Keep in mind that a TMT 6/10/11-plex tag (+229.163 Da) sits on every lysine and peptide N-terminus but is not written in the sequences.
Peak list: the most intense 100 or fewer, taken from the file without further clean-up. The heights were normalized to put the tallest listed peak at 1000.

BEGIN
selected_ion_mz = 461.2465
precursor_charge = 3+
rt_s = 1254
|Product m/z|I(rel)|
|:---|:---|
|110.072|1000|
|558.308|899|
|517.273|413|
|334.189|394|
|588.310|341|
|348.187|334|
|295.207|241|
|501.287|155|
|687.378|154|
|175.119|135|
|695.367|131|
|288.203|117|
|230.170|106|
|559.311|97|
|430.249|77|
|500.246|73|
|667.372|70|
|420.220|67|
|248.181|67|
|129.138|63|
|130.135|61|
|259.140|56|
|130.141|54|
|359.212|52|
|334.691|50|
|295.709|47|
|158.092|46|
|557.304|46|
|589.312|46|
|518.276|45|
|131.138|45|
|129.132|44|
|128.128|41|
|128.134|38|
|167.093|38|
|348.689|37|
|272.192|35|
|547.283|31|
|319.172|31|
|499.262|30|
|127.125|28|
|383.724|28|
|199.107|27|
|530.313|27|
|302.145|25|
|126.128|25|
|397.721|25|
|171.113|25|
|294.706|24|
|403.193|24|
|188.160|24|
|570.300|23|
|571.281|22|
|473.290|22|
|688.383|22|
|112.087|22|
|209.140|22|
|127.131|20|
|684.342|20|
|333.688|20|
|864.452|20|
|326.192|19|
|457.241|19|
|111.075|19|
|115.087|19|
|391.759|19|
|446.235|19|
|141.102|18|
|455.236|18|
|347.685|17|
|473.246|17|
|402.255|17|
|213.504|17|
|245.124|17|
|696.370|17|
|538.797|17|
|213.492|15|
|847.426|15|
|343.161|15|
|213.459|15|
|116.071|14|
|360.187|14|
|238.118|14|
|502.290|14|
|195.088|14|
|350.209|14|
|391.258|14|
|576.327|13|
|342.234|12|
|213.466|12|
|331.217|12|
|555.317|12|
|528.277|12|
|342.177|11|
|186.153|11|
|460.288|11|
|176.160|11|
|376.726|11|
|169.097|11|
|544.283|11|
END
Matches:
#1 EAAGHVAPTGSR (almost certain, 99%)
Calculated mass: 1380.7313 Da; Precursor mass error: -9.8 ppm; Cleavages seen: 10 of 11; Observed mass: 1380.718 Da
Assignments: immonium H at 110.07 | immonium H iso1 at 111.08 | immonium R-NH3 at 112.09 | reporter ion at 126.13 | reporter ion at 127.13 | reporter ion at 127.13 | reporter ion at 128.13 | reporter ion at 128.13 | reporter ion at 129.13 | reporter ion at 129.14 | reporter ion at 130.14 | reporter ion at 130.14 | reporter ion at 131.14 | int. AP-CO at 141.10 | y1-NH3 at 158.09 | int. GH-CO at 167.09 | int. AP at 169.10 | int. VA at 171.11 | y1 at 175.12 | int. GH at 195.09 | int. PT at 199.11 | intact tag at 230.17 | y2-NH3 at 245.12 | y5^2+ at 259.14 | y3-NH3 at 302.15 | y3 at 319.17 | a1 at 331.22 | int. PTGS at 343.16 | b5^2+ at 348.19 | b5^2+ iso1 at 348.69 | b1 at 359.21 | b6^2+ at 397.72 | a2 at 402.26 | y4-NH3 at 403.19 | y4 at 420.22 | b2 at 430.25 | a3 at 473.29 | y5-H2O at 499.26 | y5-NH3 at 500.25 | b3 at 501.29 | b3 iso1 at 502.29 | y5 at 517.27 | y5 iso1 at 518.28 | a4 at 530.31 | b4 at 558.31 | b4 iso1 at 559.31 | y6-H2O at 570.30 | y6-NH3 at 571.28 | y6 at 588.31 | y6 iso1 at 589.31 | a5 at 667.37 | y7 at 687.38 | y7 iso1 at 688.38 | b5 at 695.37 | b5 iso1 at 696.37

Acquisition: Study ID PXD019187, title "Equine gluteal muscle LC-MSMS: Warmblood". The specimen is from Equus caballus. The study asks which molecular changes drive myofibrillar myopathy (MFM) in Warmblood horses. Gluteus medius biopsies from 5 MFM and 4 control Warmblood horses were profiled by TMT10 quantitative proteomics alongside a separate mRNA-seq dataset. Conditions of this sample: strain: Warmblood; material: gluteus medius muscle; mixed groups: myofibrillar myopathy and control horses in one TMT10 set; extract: RIPA buffer protein extract, tryptic peptides. The digestion used trypsin. Instrument of acquisition: Q Exactive HF.